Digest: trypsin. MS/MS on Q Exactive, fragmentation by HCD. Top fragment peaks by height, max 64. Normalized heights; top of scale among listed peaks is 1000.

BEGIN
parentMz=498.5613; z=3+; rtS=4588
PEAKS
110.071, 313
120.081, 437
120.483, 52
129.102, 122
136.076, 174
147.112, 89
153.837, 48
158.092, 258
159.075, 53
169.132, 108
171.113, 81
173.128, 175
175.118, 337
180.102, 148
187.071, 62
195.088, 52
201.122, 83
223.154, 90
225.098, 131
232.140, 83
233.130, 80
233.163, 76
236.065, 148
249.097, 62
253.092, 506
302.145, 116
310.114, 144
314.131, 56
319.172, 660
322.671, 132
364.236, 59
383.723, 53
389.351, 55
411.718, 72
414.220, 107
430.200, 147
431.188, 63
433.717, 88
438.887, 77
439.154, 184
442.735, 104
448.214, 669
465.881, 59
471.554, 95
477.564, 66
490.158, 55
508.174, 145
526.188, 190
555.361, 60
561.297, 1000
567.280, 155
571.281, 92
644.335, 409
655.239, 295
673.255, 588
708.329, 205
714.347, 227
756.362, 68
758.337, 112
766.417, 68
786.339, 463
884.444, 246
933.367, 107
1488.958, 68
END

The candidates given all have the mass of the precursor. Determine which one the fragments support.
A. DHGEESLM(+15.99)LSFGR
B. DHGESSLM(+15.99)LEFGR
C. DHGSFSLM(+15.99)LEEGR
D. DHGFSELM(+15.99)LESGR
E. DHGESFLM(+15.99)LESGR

E, DHGESFLM(+15.99)LESGR.

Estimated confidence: confident, 99%
Assignments: 110.071 -> Imm-H; 120.081 -> Imm-F; 158.092 -> y1-NH3; 159.075 -> internal GE-CO; 175.118 -> y1; 187.071 -> internal GE; 195.088 -> internal HG; 225.098 -> a2; 232.140 -> y2; 253.092 -> b2; 302.145 -> y3-NH3; 310.114 -> b3; 319.172 -> y3; 430.200 -> y4-H2O; 431.188 -> y4-NH3; 439.154 -> b4; 448.214 -> y4; 508.174 -> b5-H2O; 526.188 -> b5; 561.297 -> y5; 644.335 -> y6-CH4SO; 655.239 -> b6-H2O; 673.255 -> b6; 708.329 -> y6; 786.339 -> b7; 933.367 -> b8